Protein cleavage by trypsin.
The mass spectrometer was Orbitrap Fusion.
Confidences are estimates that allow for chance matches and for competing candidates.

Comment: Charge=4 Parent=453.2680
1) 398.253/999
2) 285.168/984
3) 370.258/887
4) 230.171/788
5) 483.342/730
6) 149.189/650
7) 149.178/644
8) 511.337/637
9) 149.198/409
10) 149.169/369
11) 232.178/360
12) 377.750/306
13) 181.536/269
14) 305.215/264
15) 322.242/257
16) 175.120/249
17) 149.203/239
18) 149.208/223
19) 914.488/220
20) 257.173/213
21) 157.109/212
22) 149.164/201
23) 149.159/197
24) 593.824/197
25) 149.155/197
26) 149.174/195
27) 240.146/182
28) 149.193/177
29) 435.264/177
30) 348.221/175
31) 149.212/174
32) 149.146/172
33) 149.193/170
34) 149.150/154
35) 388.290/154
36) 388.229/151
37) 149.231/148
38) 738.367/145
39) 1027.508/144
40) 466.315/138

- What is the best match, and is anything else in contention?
  RQLLLDTTDK[TMTpro]FR, 0.99

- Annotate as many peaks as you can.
  b3 = 398.253, b2 = 285.168, a3 = 370.258, a4 = 483.342, b4 = 511.337, y3++ = 377.750, whole tag = 305.215, y1 = 175.120, a2 = 257.173, y1-H2O = 157.109, y7++ = 593.824, y4++ = 435.264

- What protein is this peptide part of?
  Spectrin beta chain (Sptbn2, Q68FG2), residues 1900 to 1911.